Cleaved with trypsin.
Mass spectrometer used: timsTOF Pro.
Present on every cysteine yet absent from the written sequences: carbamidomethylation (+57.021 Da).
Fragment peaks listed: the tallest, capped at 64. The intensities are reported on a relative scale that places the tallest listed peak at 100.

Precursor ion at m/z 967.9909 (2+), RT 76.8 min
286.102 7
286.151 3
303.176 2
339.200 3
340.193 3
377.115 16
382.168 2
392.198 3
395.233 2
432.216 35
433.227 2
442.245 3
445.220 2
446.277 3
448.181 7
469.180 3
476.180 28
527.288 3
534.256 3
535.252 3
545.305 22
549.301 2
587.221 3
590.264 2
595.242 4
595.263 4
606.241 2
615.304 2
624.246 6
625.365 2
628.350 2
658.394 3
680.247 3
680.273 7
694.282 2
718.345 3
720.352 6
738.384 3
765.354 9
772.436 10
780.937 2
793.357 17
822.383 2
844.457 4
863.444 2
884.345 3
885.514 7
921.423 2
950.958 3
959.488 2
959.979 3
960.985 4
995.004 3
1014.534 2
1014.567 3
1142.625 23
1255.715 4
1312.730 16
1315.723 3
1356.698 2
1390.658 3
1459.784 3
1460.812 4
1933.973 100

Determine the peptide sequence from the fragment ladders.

Taking the precursor at m/z 967.9909 with its charge of 2+, we get a neutral mass of 1933.967 Da.

y ions in order from the C-terminus, measured from water plus a proton (19.018):
y2 303.176: +284.158 = a gap that could be Q + R
y3 432.216: +129.040 = E
y4 545.305: +113.089 = L/I
y5 658.394: +113.089 = L/I
y6 772.436: +114.042 = N
y7 885.514: +113.078 = L/I
y8 1014.567: +129.053 = E
y9 1142.625: +128.058 = Q
y10 1255.715: +113.090 = L/I
y11 1312.730: +57.015 = G
y12 1459.784: +147.054 = F
Remaining mass between the last y ion and MH+: 475.19 = a gap that this step does not resolve

b series, N-terminal residue first, counted from a proton (1.007):
b? 377.115: +376.108 = a gap that this step does not resolve
b? 476.180: +99.065 = V
b? 680.273: +204.093 = a gap that could be F + G
b? 793.357: +113.084 = L/I
b? 921.423: +128.066 = Q
b? 1390.658: +469.235 = a gap that this step does not resolve

What the steps support is [376.108 Da]VFGLQELNLLE[284.158 Da]; they leave the rest open. Any L could be I.

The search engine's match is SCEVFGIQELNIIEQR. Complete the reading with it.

376.108 = SC[Carbamidomethyl]E (calculated 376.105)
284.158 = QR (calculated 284.160)
Calculated mass 1933.957 Da; observed 1933.967 Da.

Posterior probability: 0.99
Matched peaks:
m/z 286.151: y(2)-NH3
m/z 303.176: y(2)
m/z 377.115: b(3)
m/z 432.216: y(3)
m/z 476.180: b(4)
m/z 527.288: y(4)-H2O
m/z 545.305: y(4)
m/z 628.350: y(10)²⁺
m/z 658.394: y(5)
m/z 680.273: b(6)
m/z 772.436: y(6)
m/z 793.357: b(7)
m/z 844.457: y(14)²⁺
m/z 885.514: y(7)
m/z 921.423: b(8)
m/z 959.488: parent-NH3²⁺
m/z 1014.567: y(8)
m/z 1142.625: y(9)
m/z 1255.715: y(10)
m/z 1312.730: y(11)
m/z 1390.658: b(12)
m/z 1459.784: y(12)